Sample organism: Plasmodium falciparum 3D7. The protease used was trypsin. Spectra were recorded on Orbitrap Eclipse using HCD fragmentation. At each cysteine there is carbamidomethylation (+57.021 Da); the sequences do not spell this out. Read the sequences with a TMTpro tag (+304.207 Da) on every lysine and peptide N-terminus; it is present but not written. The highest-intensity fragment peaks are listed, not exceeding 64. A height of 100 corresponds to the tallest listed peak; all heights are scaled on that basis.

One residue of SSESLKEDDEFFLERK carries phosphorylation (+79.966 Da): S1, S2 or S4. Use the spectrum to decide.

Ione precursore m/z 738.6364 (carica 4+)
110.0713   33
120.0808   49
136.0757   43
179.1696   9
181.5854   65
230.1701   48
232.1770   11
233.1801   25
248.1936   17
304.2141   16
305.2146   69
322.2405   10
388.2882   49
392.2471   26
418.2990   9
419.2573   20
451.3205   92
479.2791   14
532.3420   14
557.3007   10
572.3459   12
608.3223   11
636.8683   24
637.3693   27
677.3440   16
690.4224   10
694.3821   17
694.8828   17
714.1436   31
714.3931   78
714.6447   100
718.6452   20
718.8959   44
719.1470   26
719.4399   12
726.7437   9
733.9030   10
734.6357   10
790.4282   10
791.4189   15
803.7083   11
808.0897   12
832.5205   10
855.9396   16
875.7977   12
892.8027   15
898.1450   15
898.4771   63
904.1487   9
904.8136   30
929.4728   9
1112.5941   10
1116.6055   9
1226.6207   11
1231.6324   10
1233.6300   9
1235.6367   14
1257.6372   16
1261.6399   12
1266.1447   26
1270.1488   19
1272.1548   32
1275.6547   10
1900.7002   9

It is on S4, making the peptide SSES[Phospho]LKEDDEFFLERK. b2+ at 479.2791 and b3+ at 608.3223: consistent with S4, not with S2. Ion evidence (b1+ at 392.2471, b2+ at 479.2791 and b3+ at 608.3223) fits S4, not S1.

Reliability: very high
Ions assigned:
714.6447	precursor-H3PO4++++ iso2
451.3205	y1+
714.3931	precursor-H3PO4++++ iso1
305.2146	tag ion
120.0808	imm F
714.1436	precursor-H3PO4++++
637.3693	y7++ iso1
392.2471	b1+
636.8683	y7++
694.8828	y8++ iso1
694.3821	y8++
855.9396	b10-H3PO4++
677.3440	b4-H3PO4+
304.2141	y2++
791.4189	b9-H3PO4++
479.2791	b2+
719.4399	y3-NH3+
572.3459	y6++
608.3223	b3+
790.4282	b5-H3PO4+
733.9030	b8-H3PO4++
832.5205	y4-NH3+
929.4728	b11-H3PO4++